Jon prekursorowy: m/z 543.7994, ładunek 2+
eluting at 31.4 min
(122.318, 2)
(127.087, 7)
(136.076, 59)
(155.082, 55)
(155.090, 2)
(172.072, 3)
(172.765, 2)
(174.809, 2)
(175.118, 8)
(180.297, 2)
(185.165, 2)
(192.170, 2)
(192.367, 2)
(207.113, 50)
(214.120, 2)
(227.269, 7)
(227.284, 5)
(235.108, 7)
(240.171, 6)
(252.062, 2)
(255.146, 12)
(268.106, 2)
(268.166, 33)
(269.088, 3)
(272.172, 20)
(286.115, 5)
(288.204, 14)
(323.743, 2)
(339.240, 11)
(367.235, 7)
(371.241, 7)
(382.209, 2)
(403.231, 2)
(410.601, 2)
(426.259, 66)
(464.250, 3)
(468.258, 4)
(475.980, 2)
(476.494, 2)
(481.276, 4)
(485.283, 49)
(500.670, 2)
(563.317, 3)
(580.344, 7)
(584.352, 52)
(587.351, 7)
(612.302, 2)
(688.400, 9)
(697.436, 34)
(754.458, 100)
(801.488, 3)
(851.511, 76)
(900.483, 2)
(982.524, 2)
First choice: NGNLTALDLR [0.90]
Modifications: none; Calculated monoisotopic mass: 1085.5829 Da; Share of listed intensity explained: 7%; Cleavages seen: 7 of 9; Measured neutral mass: 1085.584 Da; Cleavage: one end was not made by the enzyme
Annotation:
ion	m/z
b2	172.07
y1	175.12
b3-H2O	268.11
b3-NH3	269.09
b3	286.12
y2	288.20
y3	403.23
y5	587.35
y6	688.40
y7	801.49

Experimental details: The proteins underwent trypsin digestion. Dissociation method: HCD.